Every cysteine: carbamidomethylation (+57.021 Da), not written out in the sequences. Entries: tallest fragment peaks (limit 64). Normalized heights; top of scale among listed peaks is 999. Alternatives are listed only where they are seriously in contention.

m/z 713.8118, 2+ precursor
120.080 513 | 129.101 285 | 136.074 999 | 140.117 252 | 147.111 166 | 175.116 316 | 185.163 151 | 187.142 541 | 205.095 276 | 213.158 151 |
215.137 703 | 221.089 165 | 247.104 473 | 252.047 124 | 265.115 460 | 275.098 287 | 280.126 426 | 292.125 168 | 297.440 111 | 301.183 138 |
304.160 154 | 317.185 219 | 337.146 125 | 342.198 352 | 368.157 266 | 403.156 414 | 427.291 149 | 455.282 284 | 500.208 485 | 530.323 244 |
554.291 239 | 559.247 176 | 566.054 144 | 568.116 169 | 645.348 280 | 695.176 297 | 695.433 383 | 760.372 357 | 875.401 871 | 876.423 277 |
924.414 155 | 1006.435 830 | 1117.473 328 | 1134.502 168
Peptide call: EYQMDDDLLER (secure)
PTMs: none; Precursor mass error: +0.6 ppm; Share of listed intensity explained: 46%; Bonds covered: 8 of 10; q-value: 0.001; Neutral mass: 1425.609 Da; Order taken from the database: E1-Y2
Peak assignments: 136.074 (imm Y) | 175.116 (y1) | 265.115 (a2) | 275.098 (b2-18) | 292.125 (internal-YQ) | 304.160 (y2) | 342.198 (internal-DLL) | 403.156 (b3-18) | 530.323 (y4) | 559.247 (y9-17^2+) | 645.348 (y5) | 760.372 (y6) | 875.401 (y7) | 1006.435 (y8) | 1117.473 (y9-17) | 1134.502 (y9)

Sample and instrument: Experimental condition: organism: Nicotiana benthamiana. Peptides were produced with trypsin as the protease. Setup: Orbitrap Exploris 480, HCD.